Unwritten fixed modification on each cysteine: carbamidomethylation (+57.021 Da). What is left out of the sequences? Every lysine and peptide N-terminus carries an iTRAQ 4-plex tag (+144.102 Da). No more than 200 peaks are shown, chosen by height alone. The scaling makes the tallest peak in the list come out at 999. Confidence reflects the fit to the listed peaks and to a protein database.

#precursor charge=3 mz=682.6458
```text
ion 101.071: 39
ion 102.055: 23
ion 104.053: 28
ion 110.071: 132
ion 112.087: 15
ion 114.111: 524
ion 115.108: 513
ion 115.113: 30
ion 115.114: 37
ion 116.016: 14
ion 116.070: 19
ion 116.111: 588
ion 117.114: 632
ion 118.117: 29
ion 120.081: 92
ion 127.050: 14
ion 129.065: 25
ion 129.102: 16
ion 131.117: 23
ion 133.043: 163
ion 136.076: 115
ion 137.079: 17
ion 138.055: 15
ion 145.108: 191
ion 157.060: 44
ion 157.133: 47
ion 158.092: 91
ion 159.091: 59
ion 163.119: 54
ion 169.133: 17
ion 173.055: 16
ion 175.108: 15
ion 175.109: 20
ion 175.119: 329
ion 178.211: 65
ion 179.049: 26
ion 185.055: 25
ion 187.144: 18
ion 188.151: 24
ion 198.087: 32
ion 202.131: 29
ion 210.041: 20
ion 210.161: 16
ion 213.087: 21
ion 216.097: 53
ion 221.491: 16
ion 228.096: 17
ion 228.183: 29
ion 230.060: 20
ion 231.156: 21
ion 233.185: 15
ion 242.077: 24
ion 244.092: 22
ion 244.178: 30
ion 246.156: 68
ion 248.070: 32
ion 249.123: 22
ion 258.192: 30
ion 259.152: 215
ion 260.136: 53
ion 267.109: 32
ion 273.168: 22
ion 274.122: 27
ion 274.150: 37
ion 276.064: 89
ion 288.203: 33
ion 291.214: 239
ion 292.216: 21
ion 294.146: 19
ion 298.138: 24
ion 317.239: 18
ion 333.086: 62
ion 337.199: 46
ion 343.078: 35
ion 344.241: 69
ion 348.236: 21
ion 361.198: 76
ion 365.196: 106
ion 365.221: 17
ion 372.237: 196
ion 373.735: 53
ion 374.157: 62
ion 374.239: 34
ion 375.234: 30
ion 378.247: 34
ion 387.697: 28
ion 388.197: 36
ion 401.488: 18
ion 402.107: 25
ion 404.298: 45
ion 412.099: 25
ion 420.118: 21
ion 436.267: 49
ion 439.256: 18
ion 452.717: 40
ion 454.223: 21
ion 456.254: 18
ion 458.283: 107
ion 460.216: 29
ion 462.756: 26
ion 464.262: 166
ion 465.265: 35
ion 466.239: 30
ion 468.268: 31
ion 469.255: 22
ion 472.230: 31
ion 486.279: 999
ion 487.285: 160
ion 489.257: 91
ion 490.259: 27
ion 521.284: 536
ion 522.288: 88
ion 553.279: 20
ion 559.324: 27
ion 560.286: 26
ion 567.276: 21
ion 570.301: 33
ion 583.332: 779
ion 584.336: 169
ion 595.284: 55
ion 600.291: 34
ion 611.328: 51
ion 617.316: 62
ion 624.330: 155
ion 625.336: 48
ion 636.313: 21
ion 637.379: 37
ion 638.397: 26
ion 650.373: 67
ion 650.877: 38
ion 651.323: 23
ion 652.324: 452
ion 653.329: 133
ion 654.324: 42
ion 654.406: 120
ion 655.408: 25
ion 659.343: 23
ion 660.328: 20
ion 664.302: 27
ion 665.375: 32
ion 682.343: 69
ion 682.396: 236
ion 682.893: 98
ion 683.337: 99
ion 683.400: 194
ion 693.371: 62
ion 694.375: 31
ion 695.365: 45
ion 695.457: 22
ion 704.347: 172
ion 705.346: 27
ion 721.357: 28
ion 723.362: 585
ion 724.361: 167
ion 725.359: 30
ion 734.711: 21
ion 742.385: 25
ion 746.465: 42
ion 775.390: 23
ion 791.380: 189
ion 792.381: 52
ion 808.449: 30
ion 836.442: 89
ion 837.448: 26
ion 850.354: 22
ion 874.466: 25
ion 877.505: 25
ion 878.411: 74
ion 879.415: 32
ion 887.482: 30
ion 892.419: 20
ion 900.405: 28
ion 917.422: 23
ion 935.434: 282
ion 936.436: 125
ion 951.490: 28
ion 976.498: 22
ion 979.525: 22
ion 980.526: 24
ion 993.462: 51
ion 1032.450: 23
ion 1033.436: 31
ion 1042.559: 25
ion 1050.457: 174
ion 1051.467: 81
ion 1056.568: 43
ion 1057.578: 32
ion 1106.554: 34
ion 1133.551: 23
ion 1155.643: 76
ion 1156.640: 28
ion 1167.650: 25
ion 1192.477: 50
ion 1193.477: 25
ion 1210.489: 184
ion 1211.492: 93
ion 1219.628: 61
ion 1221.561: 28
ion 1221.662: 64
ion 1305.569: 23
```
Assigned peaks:
m/z 175.119: y1+
m/z 361.198: y2+
m/z 489.257: y3+
m/z 617.316: y4+
m/z 704.347: y5+
m/z 791.380: y6+
m/z 878.411: y7+
m/z 935.434: y8+
m/z 1050.457: y9+
m/z 1210.489: y10+
m/z 202.131: b1+
m/z 365.196: b2+
m/z 464.262: b3+
m/z 521.284: b4+
m/z 652.324: b5+
m/z 723.362: b6+
m/z 836.442: b7+
m/z 158.092: y1-NH3+
m/z 472.230: y3-NH3+
m/z 600.291: y4-NH3+
m/z 917.422: y8-H2O+
m/z 1032.450: y9-H2O+
m/z 1033.436: y9-NH3+
m/z 1192.477: y10-H2O+
m/z 1305.569: y11-H2O+
m/z 337.199: a2+
m/z 436.267: a3+
m/z 624.330: a5+
m/z 695.365: a6+
m/z 808.449: a7+
m/z 173.055: int DG
m/z 198.087: int SQ-H2O
m/z 216.097: int SQ
m/z 248.070: int CD-CO
m/z 274.122: int IC
m/z 276.064: int CD
m/z 333.086: int CDG
m/z 420.118: int CDGS
m/z 101.071: immonium Q
m/z 104.053: immonium M
m/z 112.087: immonium R-NH3
m/z 133.043: immonium C(cam)
m/z 136.076: immonium Y
m/z 159.091: immonium W
m/z 145.108: tag ion
m/z 114.111: reporter
m/z 115.108: reporter
m/z 115.113: reporter
m/z 115.114: reporter
m/z 116.111: reporter
m/z 117.114: reporter
m/z 118.117: reporter isotope
m/z 137.079: immonium Y isotope
m/z 465.265: b3+ isotope
m/z 490.259: y3+ isotope
m/z 522.288: b4+ isotope
m/z 625.336: a5+ isotope
m/z 653.329: b5+ isotope
m/z 705.346: y5+ isotope
m/z 724.361: b6+ isotope
m/z 725.359: b6+ 2nd isotope
m/z 792.381: y6+ isotope
m/z 837.448: b7+ isotope
m/z 879.415: y7+ isotope
m/z 936.436: y8+ isotope
m/z 1051.467: y9+ isotope
m/z 1193.477: y10-H2O+ isotope
m/z 1211.492: y10+ isotope
Top hit: GYVGMAICDGSSSQQWR
Conf.: 99%
Mods: only the fixed ones
Molecular formula: C83[13C]3H132N25[15N]O28S2
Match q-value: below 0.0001
Observed mass: 2044.916 Da
Residues whose order the peaks leave open: none

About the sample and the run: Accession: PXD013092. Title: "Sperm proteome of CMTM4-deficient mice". Source species: Mus musculus. Conditions of this sample: material: sperm; itraq mix: Cmtm4 knockout and wild type. enzyme=trypsin. The experiment used Q Exactive as its mass spectrometer.